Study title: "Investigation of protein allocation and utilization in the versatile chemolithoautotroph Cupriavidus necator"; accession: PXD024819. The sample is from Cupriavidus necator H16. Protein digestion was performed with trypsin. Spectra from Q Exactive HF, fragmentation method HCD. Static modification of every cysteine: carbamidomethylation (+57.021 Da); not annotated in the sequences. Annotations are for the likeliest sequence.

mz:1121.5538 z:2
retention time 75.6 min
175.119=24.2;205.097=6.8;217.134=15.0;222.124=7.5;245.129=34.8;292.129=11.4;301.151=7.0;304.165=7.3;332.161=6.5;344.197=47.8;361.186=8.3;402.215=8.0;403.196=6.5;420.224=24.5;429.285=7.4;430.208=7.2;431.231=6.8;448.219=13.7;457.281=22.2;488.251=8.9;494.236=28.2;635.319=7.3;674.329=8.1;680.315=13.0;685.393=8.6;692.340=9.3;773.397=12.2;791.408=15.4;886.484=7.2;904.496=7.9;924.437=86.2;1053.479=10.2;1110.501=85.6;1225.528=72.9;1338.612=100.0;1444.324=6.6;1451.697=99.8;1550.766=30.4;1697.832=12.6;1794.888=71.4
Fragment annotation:
175.119 → y1
494.236 → y4
680.315 → y5
924.437 → y7
1053.479 → y8
1110.501 → y9
1225.528 → y10
1338.612 → y11
1451.697 → y12
1550.766 → y13
1697.832 → y14
1794.888 → y15
304.165 → b3
361.186 → b4
448.219 → b5
692.340 → b7
791.408 → b8
904.496 → b9
430.208 → b5-H2O
674.329 → b7-H2O
773.397 → b8-H2O
886.484 → b9-H2O
420.224 → a5
205.097 → FG internal
217.134 → PF-CO internal
245.129 → PF internal
292.129 → FGS internal
332.161 → SPF internal
344.197 → PFV internal
431.231 → SPFV internal
457.281 → PFVI internal
685.393 → PFVIID internal
Peptide: GVFGSPFVIIDGEPFWGFDR
Confidence in the match: 0.99
Modifications: none
Formula: C109H148N24O28
Calculated monoisotopic mass: 2241.0895 Da
Precursor mass error: +1.6 ppm
From protein: 2-hydroxychromene-2-carboxylate isomerase (H16_A0173, Q0KF96)
Position in protein: 169-188
Measured neutral mass: 2241.093 Da
Order not shown by the fragments: G1-F3, P14-F15, G17-D19